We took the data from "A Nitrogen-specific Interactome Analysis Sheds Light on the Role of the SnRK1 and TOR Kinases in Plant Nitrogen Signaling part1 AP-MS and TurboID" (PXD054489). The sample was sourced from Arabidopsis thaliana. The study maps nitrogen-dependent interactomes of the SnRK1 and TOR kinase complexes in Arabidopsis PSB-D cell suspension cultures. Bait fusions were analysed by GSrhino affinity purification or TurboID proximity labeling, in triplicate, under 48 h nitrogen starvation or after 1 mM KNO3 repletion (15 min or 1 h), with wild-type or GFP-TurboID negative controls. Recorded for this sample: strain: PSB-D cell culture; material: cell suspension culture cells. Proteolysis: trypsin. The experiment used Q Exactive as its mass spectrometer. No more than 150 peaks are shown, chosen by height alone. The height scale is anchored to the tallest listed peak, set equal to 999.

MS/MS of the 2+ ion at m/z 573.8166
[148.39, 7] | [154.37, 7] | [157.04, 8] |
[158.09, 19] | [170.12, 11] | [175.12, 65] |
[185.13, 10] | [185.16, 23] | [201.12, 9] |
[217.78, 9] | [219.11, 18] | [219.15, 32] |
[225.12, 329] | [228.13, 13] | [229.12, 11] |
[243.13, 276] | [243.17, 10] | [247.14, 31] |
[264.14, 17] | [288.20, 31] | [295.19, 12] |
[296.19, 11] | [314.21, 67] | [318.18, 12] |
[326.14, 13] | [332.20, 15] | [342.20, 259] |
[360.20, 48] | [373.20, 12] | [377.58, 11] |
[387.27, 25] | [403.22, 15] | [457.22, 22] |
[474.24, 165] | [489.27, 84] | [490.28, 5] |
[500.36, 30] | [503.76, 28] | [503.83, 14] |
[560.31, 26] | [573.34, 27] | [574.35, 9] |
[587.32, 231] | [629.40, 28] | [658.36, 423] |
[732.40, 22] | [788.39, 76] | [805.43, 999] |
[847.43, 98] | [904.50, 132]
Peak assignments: 175.12 = y1, 360.20 = y3, 474.24 = y4, 587.32 = y5, 658.36 = y6, 805.43 = y7, 403.22 = y7 2+, 904.50 = y8, 243.13 = b2, 342.20 = b3, 489.27 = b4, 560.31 = b5, 158.09 = y1-NH3, 457.22 = y4-NH3, 225.12 = b2-H2O, 314.21 = a3, 185.13 = int AI, 219.11 = int FA, 219.15 = int VF-CO, 228.13 = int IN, 247.14 = int VF, 318.18 = int VFA, 332.20 = int FAI
Proposed sequence: (ac)-SLVFAINGQR (confidence 0.99)
Mods: acetylation on the N-terminus; Molecular formula: C51H83N15O15; Precursor mass error: -0.6 ppm; Explained intensity: 85%; Cleavages seen: 7 of 9; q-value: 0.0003; Neutral mass: 1145.619 Da